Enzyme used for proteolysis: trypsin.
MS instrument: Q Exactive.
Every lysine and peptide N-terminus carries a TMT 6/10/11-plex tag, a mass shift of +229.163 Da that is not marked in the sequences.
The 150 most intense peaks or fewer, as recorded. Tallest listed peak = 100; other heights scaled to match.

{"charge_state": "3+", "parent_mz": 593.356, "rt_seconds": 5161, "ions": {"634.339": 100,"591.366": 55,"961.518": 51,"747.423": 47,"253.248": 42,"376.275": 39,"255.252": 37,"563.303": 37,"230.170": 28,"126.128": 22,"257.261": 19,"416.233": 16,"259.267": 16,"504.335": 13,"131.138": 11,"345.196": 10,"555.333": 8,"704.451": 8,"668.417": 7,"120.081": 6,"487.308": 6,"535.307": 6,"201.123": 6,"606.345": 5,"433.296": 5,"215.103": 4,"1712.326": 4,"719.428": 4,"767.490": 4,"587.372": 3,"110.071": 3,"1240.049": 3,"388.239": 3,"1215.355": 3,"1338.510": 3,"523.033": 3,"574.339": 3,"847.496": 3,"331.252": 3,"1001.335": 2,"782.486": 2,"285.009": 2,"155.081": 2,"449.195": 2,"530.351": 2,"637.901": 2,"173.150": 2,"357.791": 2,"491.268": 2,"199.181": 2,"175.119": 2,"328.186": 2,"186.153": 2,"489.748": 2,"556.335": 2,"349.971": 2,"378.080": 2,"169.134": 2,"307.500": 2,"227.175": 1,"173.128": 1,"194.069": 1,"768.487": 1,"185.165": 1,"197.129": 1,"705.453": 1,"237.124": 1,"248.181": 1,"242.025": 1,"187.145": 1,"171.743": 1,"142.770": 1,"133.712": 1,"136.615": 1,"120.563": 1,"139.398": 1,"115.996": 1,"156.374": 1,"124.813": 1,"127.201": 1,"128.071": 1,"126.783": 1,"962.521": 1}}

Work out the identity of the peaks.
120.08 immonium F
126.13 reporter ion
131.14 reporter ion
173.13 int IS-28
199.18 int LI-28
201.12 int IS
215.10 int VD
227.18 int LI
230.17 whole tag
328.19 int IVD
345.20 b1
376.28 y1
388.24 a2
416.23 b2
487.31 y2-17
504.34 y2
535.31 a3
563.30 b3
574.34 y3-17
591.37 y3
606.35 a4
634.34 b4
704.45 y4
705.45 y4+i
719.43 a5
747.42 b5
961.52 b7
962.52 b7+i

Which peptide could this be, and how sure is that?
#1 DAFAIVDLISQK | 99%

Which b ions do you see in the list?
b1, b2, b3, b4, b5 and b7.